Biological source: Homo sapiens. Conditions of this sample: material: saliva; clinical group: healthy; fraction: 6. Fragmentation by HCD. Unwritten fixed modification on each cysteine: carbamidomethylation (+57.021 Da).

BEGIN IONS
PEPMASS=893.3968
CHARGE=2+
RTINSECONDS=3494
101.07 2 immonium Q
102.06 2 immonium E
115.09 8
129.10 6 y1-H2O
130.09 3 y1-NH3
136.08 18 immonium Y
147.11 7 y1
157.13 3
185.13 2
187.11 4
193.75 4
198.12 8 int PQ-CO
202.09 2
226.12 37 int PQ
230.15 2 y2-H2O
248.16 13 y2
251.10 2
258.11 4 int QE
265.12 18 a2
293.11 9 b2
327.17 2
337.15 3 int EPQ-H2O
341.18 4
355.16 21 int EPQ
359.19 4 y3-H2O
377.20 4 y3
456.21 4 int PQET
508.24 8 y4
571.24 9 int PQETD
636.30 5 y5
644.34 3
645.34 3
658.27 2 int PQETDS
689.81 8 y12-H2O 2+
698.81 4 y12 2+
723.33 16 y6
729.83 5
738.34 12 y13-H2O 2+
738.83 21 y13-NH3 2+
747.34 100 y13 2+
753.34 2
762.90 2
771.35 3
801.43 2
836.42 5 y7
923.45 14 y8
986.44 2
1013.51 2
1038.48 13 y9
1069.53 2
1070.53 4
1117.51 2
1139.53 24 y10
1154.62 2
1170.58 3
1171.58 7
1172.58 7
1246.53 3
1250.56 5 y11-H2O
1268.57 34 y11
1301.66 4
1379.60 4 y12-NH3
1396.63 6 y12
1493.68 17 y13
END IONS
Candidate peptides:
1) YEPQETDSLSQMETK [99%]
Modifications: none
Calculated mass: 1784.7775 Da
Cleavages seen: 13 of 14
Source protein: Periplakin (PPL, O60437)
Protein positions: 752-766
Taxon: Homo sapiens
Measured neutral mass: 1784.779 Da
Order taken from the database: Y1-E2